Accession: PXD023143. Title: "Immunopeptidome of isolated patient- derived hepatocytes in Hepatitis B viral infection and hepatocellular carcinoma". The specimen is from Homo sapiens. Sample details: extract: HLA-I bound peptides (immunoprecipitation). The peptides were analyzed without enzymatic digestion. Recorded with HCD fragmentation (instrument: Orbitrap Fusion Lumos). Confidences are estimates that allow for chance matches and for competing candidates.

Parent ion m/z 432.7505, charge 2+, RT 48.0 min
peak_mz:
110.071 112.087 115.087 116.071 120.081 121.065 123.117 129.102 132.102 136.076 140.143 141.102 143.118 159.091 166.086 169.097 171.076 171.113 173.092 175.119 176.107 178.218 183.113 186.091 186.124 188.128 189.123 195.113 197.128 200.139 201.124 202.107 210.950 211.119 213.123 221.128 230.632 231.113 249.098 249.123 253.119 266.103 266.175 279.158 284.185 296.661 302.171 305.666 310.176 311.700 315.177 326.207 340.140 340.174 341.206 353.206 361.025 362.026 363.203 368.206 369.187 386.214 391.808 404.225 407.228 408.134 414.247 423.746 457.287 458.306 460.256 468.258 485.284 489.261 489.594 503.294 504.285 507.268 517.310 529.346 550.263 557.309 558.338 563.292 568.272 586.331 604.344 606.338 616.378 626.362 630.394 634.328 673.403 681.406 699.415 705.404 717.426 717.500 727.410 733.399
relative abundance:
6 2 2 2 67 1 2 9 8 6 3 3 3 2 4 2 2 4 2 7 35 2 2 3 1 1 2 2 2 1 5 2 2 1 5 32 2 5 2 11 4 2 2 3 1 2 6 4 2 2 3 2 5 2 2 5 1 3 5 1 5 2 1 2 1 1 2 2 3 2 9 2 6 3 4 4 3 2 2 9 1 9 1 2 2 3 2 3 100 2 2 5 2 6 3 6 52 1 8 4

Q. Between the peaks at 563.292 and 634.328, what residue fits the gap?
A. Difference 71.036, in line with alanine (A) (residue mass 71.037).

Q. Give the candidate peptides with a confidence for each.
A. FTSARAVL
Est. probability: 0.99

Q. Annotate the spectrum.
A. 112.087 -> imm(R-NH3), 120.081 -> imm(F), 132.102 -> y1, 143.118 -> internal AV-CO, 171.113 -> internal AV, 221.128 -> a2, 231.113 -> b2-H2O, 249.123 -> b2, 315.177 -> internal SAR, 386.214 -> internal SARA, 423.746 -> parent-H2O++, 458.306 -> y4, 529.346 -> y5, 563.292 -> b5, 606.338 -> a6, 616.378 -> y6, 634.328 -> b6, 699.415 -> y7-H2O, 705.404 -> a7, 717.426 -> y7, 733.399 -> b7

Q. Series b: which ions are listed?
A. b2, b5, b6 and b7.